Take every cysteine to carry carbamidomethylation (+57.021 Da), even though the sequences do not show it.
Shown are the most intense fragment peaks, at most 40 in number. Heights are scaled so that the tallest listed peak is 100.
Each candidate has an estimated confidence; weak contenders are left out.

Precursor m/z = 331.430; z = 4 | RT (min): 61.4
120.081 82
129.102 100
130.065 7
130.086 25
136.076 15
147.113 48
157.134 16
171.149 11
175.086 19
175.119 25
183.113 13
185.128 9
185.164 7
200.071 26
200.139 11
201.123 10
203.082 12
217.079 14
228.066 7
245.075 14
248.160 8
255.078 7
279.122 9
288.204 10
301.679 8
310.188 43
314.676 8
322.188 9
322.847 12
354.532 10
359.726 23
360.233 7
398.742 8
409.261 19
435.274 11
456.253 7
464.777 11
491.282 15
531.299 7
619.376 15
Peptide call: NFDEVVKDKTK (confidence 99%)
Chemical formula: C58H95N15O20; Calculated monoisotopic mass: 1321.6878 Da; Explained intensity: 54%; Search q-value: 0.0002; Organism: Stylophora pistillata; Observed mass: 1321.691 Da; Stretches of unproven order: N1-F2, D3-E4, D8-K9
What each peak is:
  147.113 y1+
  248.160 y2+
  491.282 y4+
  619.376 y5+
  359.726 y6++
  409.261 y7++
  531.299 y9++
  354.532 y9+++
  129.102 y1-H2O+
  130.086 y1-NH3+
  301.679 y5-NH3++
  464.777 y8-H2O++
  245.075 int DE
  120.081 imm(F)

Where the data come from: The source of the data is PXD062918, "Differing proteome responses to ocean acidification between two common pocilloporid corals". Material from Stylophora pistillata was analysed. Tissue lysed in 5% SDS buffer with grinding and sonication, reduced (DTT), alkylated (IAA), ethanol-precipitated, digested with trypsin, C18 SPE desalted; label-free LC-MS/MS on Q Exactive HF (P. damicornis) and Orbitrap Fusion Lumos. Sample conditions: material: whole body tissue; treatment: seawater pCO2 ~480 ppm (control); time: 62 days; medium: seawater at 28 C; method: Q Exactive HF, label-free. The digestion used trypsin. Precursors were fragmented using HCD.